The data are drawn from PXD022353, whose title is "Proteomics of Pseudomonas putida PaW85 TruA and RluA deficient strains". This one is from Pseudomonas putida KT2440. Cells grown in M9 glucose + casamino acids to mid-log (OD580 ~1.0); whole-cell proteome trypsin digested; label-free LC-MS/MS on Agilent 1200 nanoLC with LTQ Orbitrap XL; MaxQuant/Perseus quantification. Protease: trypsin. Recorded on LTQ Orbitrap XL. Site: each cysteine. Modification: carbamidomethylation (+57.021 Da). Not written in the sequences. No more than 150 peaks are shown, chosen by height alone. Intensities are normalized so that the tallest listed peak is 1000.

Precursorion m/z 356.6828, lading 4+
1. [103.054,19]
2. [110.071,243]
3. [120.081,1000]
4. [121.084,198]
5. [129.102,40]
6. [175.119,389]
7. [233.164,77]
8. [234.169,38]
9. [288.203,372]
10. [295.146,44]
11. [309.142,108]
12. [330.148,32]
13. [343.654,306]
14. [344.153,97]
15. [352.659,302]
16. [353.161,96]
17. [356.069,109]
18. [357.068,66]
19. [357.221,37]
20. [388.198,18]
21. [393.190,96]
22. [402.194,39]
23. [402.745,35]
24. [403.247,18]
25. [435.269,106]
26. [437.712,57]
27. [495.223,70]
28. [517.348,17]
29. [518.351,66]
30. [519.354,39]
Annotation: y1+ +R 175.119 | y2+ +I 288.203 | y3+ +F 435.269 | b5++ 309.142 | b6++ +S 352.659 | b7++ +V 402.194 | b8++ +A 437.712 | b9++ +D 495.223 | b6-H2O++ 343.654 | b7-H2O++ 393.190 | immonium H 110.071 | immonium F 120.081 | immonium F iso1 121.084 | b6-H2O++ iso1 344.153 | b6++ iso1 353.161
Best candidate: HLDNHSVADFIR
Probability correct: 99%
Competing matches: none close
Chemical formula: C62H94N20O19 | Explained intensity: 84% | Cleavages seen: 7 of 11 | From protein: Thiosulfate sulfurtransferase GlpE (glpE, Q88QT9) | Location: 42-53 | Organism: Pseudomonas putida